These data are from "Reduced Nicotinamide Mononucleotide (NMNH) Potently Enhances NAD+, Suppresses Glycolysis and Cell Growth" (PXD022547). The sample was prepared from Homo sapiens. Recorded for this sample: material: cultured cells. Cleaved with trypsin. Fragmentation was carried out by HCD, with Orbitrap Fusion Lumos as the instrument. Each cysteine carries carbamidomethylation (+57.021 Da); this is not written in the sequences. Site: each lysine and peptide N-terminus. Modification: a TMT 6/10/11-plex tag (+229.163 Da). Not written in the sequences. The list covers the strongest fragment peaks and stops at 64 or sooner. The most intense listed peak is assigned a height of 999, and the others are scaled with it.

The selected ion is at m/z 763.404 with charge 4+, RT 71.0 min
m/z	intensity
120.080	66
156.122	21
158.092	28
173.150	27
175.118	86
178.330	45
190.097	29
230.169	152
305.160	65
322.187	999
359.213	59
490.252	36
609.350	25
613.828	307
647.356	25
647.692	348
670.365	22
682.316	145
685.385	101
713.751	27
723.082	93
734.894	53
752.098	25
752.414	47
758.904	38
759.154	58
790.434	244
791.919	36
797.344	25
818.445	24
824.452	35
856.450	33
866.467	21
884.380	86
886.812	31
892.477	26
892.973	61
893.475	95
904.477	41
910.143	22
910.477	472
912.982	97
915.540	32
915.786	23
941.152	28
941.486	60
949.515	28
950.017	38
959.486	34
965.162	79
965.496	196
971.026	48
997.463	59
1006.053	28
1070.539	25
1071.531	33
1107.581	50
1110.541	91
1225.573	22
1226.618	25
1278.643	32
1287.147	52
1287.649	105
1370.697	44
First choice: EMYKTDLEKDIISDTSGDFR (confident)
Mods: only the fixed ones
Chemical formula: C125[13C]12H219N28[15N]3O44S
Precursor neutral mass: 3049.587 Da
Residues whose order the peaks leave open: Y3-D6, T15-D18
Assignments: 175.118 y_1, 322.187 y_2, 682.316 y_6, 797.344 y_7, 884.380 y_8, 997.463 y_9, 1110.541 y_10, 1225.573 y_11, 791.919 y_12++, 856.450 y_13++, 912.982 y_14++, 359.213 b_1, 490.252 b_2, 613.828 b_6++, 670.365 b_7++, 734.894 b_8++, 609.350 b_9+++, 971.026 b_10++, 647.692 b_10+++, 685.385 b_11+++, 723.082 b_12+++, 752.098 b_13+++, 790.434 b_14+++, 910.477 b_18+++, 158.092 y_1-NH3, 305.160 y_2-NH3, 904.477 y_14-NH3++, 758.904 prec-H2O++++, 759.154 prec-NH3++++, 120.080 imm F, 230.169 whole tag